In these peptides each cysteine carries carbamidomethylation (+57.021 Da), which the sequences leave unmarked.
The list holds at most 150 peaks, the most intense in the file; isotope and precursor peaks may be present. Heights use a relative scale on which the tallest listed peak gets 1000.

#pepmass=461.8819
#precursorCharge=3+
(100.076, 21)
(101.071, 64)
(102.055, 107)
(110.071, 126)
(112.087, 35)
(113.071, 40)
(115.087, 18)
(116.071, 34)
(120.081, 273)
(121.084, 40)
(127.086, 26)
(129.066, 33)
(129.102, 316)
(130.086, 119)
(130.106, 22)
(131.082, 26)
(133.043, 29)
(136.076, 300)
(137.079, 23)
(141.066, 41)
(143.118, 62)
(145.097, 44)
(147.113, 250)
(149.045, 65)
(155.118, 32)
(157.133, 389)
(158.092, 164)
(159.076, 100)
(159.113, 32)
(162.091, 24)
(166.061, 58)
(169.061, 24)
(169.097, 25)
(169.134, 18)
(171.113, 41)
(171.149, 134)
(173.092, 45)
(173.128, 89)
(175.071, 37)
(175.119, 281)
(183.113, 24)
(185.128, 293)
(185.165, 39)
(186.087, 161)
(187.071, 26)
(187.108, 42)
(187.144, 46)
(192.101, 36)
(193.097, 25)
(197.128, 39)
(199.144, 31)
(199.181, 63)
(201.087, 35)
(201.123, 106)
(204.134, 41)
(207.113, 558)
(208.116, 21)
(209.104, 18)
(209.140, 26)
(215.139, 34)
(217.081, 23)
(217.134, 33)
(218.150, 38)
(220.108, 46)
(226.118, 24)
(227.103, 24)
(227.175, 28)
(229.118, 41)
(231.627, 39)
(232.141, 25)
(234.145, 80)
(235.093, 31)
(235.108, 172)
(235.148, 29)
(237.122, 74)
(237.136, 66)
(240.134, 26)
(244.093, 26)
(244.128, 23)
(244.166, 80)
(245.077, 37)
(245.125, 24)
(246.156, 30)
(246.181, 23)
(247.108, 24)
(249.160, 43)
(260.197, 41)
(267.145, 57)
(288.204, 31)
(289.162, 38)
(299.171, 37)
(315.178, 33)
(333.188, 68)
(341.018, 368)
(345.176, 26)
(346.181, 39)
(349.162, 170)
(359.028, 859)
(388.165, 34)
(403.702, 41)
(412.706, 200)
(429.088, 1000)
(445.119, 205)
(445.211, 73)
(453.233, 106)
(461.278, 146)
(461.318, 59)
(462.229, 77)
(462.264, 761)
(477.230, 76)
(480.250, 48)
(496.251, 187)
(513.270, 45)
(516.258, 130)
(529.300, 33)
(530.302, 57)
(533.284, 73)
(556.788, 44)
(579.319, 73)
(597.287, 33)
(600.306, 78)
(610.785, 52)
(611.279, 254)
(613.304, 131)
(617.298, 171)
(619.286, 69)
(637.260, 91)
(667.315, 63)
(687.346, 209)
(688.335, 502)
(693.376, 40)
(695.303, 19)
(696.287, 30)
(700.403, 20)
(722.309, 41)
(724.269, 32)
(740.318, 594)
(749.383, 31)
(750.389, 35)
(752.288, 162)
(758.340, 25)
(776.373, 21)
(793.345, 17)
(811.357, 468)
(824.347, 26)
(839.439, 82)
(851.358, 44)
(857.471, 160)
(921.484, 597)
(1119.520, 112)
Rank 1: no confident match
Observed mass: 1382.624 Da

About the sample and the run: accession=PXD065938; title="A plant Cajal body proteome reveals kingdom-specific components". Material from Nicotiana benthamiana was analysed. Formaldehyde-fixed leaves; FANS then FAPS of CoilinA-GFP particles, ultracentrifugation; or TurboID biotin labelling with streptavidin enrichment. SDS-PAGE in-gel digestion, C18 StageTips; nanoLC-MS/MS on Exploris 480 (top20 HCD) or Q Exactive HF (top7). Experimental condition: material: leaf nuclear fractions and isolated Cajal bodies; extract: fluorescence-activated sorted nuclei and particles, crosslink reversed; method: label-free, Orbitrap Exploris 480, top20 HCD; pooled peak list. Peptides were produced with trypsin as the protease. Fragment m/z values are singly charged equivalents where a charge could be assigned, and as recorded otherwise.